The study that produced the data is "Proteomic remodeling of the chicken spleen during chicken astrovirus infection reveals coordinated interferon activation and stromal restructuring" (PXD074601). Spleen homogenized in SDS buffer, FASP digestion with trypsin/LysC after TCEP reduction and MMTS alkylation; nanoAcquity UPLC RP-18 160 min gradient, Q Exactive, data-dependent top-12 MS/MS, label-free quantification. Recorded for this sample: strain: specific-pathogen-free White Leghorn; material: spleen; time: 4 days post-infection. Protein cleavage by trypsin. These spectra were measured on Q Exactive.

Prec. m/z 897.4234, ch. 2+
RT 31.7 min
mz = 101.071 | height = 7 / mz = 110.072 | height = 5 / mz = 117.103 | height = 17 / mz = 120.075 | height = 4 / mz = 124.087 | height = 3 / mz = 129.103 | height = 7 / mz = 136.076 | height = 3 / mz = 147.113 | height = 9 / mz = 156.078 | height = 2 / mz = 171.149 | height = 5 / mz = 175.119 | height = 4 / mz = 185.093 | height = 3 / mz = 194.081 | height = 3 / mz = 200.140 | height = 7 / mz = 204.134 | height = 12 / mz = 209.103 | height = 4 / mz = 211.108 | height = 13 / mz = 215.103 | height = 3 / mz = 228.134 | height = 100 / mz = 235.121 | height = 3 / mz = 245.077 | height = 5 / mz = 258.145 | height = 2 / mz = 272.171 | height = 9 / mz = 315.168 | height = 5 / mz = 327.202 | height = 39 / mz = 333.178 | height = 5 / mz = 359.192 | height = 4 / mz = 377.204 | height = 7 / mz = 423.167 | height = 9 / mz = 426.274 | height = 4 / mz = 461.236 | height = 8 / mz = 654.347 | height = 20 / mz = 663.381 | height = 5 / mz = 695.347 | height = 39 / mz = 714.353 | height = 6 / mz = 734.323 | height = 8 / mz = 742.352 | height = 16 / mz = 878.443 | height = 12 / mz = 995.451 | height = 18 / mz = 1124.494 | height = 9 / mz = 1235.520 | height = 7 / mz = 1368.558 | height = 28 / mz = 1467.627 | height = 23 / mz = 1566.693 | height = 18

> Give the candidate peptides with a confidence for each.
VQVVDEEGDQPHQEGK
ID confidence: fairly high
Not ruled out: n/a

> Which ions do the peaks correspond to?
147.11 is y1+, 204.13 is y2+, 333.18 is y3+, 461.24 is y4+, 695.35 is y6+, 995.45 is y9+, 1124.49 is y10+, 1368.56 is y12+, 1467.63 is y13+, 734.32 is y13++, 1566.69 is y14+, 228.13 is b2+, 327.20 is b3+, 426.27 is b4+, 129.10 is y1-H2O+, 315.17 is y3-H2O+, 1235.52 is y11-H2O+, 211.11 is b2-NH3+, 200.14 is a2+, 215.10 is internal-VD, 235.12 is internal-PH, 245.08 is internal-DE, 101.07 is immonium Q, 110.07 is immonium H